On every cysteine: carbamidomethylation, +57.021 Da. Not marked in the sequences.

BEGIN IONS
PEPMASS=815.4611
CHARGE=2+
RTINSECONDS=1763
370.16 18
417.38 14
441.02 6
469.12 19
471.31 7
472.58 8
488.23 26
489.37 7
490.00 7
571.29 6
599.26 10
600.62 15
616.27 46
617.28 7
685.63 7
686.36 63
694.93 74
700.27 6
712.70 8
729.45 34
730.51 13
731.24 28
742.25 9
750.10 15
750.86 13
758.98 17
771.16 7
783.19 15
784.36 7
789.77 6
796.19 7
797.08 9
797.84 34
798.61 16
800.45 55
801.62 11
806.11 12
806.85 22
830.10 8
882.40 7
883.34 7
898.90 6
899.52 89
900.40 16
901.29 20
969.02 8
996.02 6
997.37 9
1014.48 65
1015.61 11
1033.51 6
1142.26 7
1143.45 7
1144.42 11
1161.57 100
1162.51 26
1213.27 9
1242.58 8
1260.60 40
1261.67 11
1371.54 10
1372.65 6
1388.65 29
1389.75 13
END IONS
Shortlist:
1) IQQVFDVALQANRK	almost certain, 99%
PTMs: none
Elemental formula: C72H120N22O21
Monoisotopic mass: 1628.8998 Da
Error: +4.8 ppm
Intensity explained: 68%
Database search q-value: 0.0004
Taxon: Trichococcus patagoniensis
Residues the ladder does not order: L9-Q10, N12-K14
Annotation: {"y(3)": 417.38, "y(4)": 488.23, "y(6)": 729.45, "y(7)": 800.45, "y(8)": 899.52, "y(9)": 1014.48, "y(10)": 1161.57, "y(11)": 1260.60, "y(12)": 1388.65, "y(12)^2": 694.93, "y(13)^2": 758.98, "b(3)": 370.16, "b(4)": 469.12, "b(6)": 731.24, "b(8)": 901.29, "y(4)-17": 471.31, "y(8)-17": 882.40, "y(10)-18": 1143.45, "y(11)-18": 1242.58, "b(5)-17 or y(5)-17": 599.26, "y(5) or b(5)": 616.27, "y(4) 13C": 489.37, "y(6) 13C": 730.51, "y(7) 13C": 801.62, "y(8) 13C": 900.40, "y(9) 13C": 1015.61, "y(10) 13C": 1162.51, "y(11) 13C": 1261.67, "y(12) 13C": 1389.75}

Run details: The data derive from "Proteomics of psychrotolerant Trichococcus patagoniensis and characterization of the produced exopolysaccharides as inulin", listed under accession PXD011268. Taxonomy: Trichococcus patagoniensis. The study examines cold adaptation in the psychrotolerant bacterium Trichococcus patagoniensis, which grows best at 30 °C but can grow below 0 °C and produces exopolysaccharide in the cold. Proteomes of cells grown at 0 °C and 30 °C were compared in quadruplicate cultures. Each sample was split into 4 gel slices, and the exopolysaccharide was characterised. Recorded for this sample: strain: DSM 18806T; material: cells; treatment: growth at 0 °C; extract: French press lysate, in-gel tryptic digest; fraction: gel slice b. Digestion enzyme: trypsin. Mass spectrometer LTQ Orbitrap, fragmentation CID. Fragment m/z values are accurate only to about 0.5.